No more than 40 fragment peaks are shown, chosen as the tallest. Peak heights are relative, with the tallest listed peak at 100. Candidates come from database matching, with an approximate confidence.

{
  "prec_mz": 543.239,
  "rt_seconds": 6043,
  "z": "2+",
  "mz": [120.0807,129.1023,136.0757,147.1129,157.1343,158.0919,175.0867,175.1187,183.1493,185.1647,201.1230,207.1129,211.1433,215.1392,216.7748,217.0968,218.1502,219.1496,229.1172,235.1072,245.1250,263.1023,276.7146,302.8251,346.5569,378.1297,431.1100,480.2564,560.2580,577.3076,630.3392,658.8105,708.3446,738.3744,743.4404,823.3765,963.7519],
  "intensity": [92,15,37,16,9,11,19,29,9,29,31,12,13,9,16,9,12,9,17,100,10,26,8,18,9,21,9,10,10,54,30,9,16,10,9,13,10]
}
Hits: {"DFDMPFASR": "99%"}
Elemental formula: C48H68N12O15S
Monoisotopic mass: 1084.4648 Da
Bond coverage: 5 of 8
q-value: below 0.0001
Species: Proteus mirabilis
Stretches of unproven order: D1-F2, F6-S8
Fragment matches: y1 = 175.12, y4 = 480.26, y5 = 577.31, y6 = 708.34, y7 = 823.38, b2 = 263.10, b3 = 378.13, y1-NH3 = 158.09, y2-NH3 = 245.13, a2 = 235.11, immonium F = 120.08

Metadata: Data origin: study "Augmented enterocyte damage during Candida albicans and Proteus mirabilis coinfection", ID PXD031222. The study's record names Candida albicans and Proteus mirabilis HI4320. The sample: strain: HI4320; medium: KBM cell culture medium; treatment: none (unconditioned medium); time: 5 h. The proteins underwent trypsin digestion. Measured on Q Exactive HF.